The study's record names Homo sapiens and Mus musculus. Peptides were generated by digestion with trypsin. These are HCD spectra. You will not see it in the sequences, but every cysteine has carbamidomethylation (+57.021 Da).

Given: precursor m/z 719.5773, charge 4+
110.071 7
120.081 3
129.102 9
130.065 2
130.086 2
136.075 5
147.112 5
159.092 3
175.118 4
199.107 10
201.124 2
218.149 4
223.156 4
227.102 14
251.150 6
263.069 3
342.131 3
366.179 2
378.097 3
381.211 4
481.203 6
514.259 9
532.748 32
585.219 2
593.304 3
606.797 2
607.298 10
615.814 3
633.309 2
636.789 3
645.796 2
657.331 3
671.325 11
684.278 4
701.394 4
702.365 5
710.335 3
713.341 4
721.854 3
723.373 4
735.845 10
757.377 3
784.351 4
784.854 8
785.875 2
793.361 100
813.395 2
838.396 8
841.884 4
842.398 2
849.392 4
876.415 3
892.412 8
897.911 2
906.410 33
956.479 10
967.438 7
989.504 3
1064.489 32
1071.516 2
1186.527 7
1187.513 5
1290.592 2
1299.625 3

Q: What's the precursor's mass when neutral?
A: 2874.280 Da. Working: subtract the proton mass 1.00728 from the m/z, then multiply by 4.

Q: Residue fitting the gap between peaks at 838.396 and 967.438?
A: Gap of 129.042 observed, consistent with residue mass 129.043 for glutamate (E).

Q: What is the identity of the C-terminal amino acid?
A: Residue: lysine (K).

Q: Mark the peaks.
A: y1-H2O (129.102), y1-NH3 (130.086), imm(Y) (136.075), y1 (147.112), imm(W) (159.092), int PT (199.107), y2-NH3 (201.124), y2 (218.149), int EP (227.102), int EDP (342.131), y3 (381.211), b8^2 (514.259), y9^2 (532.748), b9^2 (607.298), y11-H2O^2 (636.789), y11^2 (645.796), b10^2 (671.325), int PEDENV (684.278), y6 (723.373), b11^2 (735.845), b12-H2O^2 (784.351), b12-NH3^2 (784.854), b12^2 (793.361), y7 (838.396), b13^2 (841.884), b14^2 (906.410), y8 (967.438), y9 (1064.489), y11 (1290.592)

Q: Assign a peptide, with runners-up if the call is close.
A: RQREPTMQWQEDPEPEDENVYAK [99%]

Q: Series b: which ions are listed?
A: b8, b9, b10, b11, b12, b13 and b14.

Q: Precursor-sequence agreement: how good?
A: m/z calculated: 719.5792. Resulting error: -2.7 ppm.